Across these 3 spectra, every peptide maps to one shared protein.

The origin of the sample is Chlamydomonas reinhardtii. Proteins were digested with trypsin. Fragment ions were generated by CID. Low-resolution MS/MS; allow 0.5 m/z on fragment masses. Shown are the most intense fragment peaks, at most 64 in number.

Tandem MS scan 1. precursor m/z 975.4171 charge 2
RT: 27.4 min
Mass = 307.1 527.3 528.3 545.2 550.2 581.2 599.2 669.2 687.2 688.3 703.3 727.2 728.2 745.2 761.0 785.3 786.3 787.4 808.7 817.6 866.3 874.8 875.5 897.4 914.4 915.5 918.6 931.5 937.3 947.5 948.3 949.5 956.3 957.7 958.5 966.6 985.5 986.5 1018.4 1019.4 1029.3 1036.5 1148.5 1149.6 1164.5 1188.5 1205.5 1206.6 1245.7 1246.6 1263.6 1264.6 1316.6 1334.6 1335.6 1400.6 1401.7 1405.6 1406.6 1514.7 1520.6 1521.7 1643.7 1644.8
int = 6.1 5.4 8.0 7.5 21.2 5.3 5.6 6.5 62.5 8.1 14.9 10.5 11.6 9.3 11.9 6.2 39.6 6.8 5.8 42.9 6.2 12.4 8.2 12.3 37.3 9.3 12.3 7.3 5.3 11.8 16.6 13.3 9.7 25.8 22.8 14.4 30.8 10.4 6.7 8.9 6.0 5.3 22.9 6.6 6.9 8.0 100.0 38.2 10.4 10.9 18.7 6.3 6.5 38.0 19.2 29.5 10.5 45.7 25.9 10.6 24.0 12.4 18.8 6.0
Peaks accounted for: {"y2": 307.1, "b5-H2O": 527.3, "b5-NH3": 528.3, "b5": 545.2, "y4": 550.2, "b6-NH3": 599.2, "y5-H2O": 669.2, "y5": 687.2, "y5 iso1": 688.3, "y12 2+": 703.3, "b7-H2O": 727.2, "b7-NH3": 728.2, "b7": 745.2, "y13 2+": 761.0, "b8-NH3": 785.3, "y6": 786.3, "y6 iso1": 787.4, "y14 2+": 817.6, "y15 2+": 874.8, "y7-NH3": 897.4, "y7": 914.4, "y7 iso1": 915.5, "y16 2+": 918.6, "b9-H2O": 947.5, "b9-NH3": 948.3, "prec-H2O 2+": 966.6, "y8": 985.5, "y8 iso1": 986.5, "b10-H2O": 1018.4, "b10-NH3": 1019.4, "b10": 1036.5, "y9": 1148.5, "y9 iso1": 1149.6, "b11": 1164.5, "y10-NH3": 1188.5, "y10": 1205.5, "y10 iso1": 1206.6, "b12-NH3": 1246.6, "b12": 1263.6, "b12 iso1": 1264.6, "y11-H2O": 1316.6, "y11": 1334.6, "y11 iso1": 1335.6, "b13": 1400.6, "b13 iso1": 1401.7, "y12": 1405.6, "y12 iso1": 1406.6, "b14": 1514.7, "y13": 1520.6, "y13 iso1": 1521.7, "b15": 1643.7, "b15 iso1": 1644.8}
Putative IDs:
1. NSDLDAEGYAQVHNEC[Carbamidomethyl]K (high, 99%)

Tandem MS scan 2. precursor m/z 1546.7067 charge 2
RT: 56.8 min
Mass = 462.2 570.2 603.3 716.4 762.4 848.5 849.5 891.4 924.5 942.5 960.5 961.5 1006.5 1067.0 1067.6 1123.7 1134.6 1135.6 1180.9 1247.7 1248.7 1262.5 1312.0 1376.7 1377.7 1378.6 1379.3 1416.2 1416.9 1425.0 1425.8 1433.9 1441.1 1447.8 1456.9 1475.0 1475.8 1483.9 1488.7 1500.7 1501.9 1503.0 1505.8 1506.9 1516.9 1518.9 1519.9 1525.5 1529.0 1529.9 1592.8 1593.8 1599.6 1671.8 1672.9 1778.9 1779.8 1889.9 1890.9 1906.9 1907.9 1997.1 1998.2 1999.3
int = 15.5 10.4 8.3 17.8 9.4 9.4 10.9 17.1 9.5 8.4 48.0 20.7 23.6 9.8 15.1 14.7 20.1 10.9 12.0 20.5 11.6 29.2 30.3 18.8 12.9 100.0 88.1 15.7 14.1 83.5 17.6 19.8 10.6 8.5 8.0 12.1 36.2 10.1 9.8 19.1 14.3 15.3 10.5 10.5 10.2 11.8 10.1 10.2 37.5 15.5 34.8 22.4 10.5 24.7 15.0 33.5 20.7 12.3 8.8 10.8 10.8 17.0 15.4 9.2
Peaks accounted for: {"y4": 462.2, "b5": 570.2, "b6-NH3": 716.4, "y7": 762.4, "y8": 891.4, "b8-H2O": 942.5, "b8": 960.5, "b8 iso1": 961.5, "y9": 1006.5, "y18 2+": 1067.0, "y19 2+": 1123.7, "y10": 1134.6, "y10 iso1": 1135.6, "y20 2+": 1180.9, "y11": 1247.7, "y11 iso1": 1248.7, "y22 2+": 1312.0, "y12": 1376.7, "y12 iso1": 1377.7, "y24 2+": 1425.0, "y13-NH3": 1488.7, "b12": 1500.7, "b12 iso1": 1501.9, "y13": 1505.8, "y13 iso1": 1506.9, "y14": 1592.8, "y14 iso1": 1593.8, "y15": 1778.9, "y15 iso1": 1779.8, "y16-NH3": 1889.9, "y16-NH3 iso1": 1890.9, "y16": 1906.9, "y16 iso1": 1907.9}
Putative IDs:
1. [Acetyl]-TTPEVYNLPEQWSEELKDENGEPMSK (high, 99%)

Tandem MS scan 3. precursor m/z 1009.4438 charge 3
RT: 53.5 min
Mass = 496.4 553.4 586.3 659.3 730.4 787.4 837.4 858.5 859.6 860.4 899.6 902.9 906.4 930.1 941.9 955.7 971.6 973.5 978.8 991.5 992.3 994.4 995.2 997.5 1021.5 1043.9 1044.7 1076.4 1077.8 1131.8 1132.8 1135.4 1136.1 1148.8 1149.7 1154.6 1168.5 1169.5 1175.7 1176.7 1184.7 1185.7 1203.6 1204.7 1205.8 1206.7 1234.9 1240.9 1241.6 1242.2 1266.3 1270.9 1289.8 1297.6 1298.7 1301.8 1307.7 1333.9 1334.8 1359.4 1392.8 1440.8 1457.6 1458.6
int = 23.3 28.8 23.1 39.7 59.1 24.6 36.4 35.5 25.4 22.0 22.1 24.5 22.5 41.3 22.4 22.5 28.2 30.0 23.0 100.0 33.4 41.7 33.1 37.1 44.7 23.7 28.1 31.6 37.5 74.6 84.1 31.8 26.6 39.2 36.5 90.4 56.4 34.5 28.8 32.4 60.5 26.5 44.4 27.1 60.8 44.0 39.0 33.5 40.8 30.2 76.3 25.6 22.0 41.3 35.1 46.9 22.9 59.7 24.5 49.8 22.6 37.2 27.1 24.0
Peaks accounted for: {"y4": 496.4, "y5": 659.3, "y6": 730.4, "y7": 858.5, "b16 2+": 930.1, "y24 3+": 971.6, "b9": 994.4, "y8": 1021.5, "y9": 1168.5, "y9 iso1": 1169.5, "b20-H2O 2+": 1175.7, "b20 2+": 1184.7, "b21 2+": 1266.3, "y10": 1297.6, "y10 iso1": 1298.7, "b22 2+": 1301.8, "b23 2+": 1359.4, "b24 2+": 1440.8, "y11": 1457.6, "y11 iso1": 1458.6}
Putative IDs:
1. NEGIDLTHNPEFTTC[Carbamidomethyl]EFYQAYADYK (high, 99%)

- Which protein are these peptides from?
  Lysine--tRNA ligase (CHLRE_03g160500v5, A8J7C8).

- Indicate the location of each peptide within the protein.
  TTPEVYNLPEQWSEELKDENGEPMSK (2-27), NSDLDAEGYAQVHNECK (169-185), NEGIDLTHNPEFTTCEFYQAYADYK (332-356).

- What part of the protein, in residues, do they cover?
  Sequence coverage is 12% (68 of 591 residues).